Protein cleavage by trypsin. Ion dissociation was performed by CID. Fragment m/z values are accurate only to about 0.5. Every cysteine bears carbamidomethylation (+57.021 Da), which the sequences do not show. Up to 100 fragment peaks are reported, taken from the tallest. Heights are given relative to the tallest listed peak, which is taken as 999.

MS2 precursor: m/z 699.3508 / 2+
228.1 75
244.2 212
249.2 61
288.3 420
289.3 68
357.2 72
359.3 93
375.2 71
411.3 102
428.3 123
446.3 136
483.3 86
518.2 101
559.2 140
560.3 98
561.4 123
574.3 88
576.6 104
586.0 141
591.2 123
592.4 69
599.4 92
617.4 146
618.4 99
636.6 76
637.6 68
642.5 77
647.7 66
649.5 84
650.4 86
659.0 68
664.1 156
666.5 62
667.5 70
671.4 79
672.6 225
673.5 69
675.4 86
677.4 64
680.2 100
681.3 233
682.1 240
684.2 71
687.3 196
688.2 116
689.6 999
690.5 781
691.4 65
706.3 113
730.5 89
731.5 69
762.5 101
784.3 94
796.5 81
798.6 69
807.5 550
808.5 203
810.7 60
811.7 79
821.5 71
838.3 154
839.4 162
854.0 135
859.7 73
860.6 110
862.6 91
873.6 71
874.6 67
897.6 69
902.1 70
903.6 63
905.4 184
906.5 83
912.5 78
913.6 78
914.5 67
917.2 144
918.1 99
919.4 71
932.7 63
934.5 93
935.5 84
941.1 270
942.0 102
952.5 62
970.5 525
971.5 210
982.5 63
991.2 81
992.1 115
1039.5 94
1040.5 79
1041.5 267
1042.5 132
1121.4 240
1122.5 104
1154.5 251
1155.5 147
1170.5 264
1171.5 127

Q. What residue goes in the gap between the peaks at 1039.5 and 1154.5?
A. The observed gap, 115.0, agrees with the residue mass of aspartate (D), 115.0.

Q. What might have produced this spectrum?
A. LNEAYTFLSDPK
Certainty: 0.99

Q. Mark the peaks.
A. b2 (228.1), y2 (244.2), b3 (357.2), y3 (359.3), b4-NH3 (411.3), b4 (428.3), y4 (446.3), y5 (559.2), b5-NH3 (574.3), y10++ (586.0), b5 (591.2), b6-NH3 (675.4), y6 (706.3), y7 (807.5), y7 isotope (808.5), b7-H2O (821.5), b7 (839.4), b8-H2O (934.5), y8 (970.5), y8 isotope (971.5), b9 (1039.5), b9 isotope (1040.5), y9 (1041.5), y9 isotope (1042.5), b10 (1154.5), b10 isotope (1155.5), y10 (1170.5), y10 isotope (1171.5)

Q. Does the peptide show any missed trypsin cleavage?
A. No site was missed.